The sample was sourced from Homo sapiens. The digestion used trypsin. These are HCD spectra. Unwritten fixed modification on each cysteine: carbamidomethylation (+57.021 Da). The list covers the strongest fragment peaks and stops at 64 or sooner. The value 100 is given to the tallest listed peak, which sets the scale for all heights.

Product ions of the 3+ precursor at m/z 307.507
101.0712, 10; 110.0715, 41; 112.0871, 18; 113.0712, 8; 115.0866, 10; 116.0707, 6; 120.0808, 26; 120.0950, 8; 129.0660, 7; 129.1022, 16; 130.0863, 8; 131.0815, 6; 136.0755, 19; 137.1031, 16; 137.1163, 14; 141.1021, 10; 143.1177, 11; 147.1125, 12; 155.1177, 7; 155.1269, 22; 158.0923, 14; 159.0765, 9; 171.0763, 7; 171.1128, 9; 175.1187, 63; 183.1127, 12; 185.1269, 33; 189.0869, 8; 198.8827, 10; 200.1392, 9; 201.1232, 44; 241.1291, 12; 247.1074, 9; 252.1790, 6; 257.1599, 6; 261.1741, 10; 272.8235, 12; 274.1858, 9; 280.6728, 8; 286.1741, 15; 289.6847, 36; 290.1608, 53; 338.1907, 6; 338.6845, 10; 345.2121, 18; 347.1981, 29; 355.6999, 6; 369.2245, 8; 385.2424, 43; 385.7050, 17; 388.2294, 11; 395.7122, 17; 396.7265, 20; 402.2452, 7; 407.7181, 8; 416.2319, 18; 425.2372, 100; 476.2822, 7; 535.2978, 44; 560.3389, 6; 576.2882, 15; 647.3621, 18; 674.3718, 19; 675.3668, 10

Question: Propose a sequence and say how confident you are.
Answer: AGTRFNVR (confidence 0.99)

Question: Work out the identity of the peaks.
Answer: 101.07 [a2]; 112.09 [imm R-NH3]; 120.08 [imm F]; 129.07 [b2]; 158.09 [y1-NH3]; 175.12 [y1]; 257.16 [y2-NH3]; 274.19 [y2]; 388.23 [y3]; 396.73 [y6^2]; 416.23 [y7-H2O^2]; 425.24 [y7^2]; 535.30 [y4]; 674.37 [y5-NH3]

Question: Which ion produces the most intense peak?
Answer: The peak at m/z 425.2372 is y7^2: the last 7 residues (GTRFNVR), charge 2+.

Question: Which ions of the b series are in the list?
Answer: b2.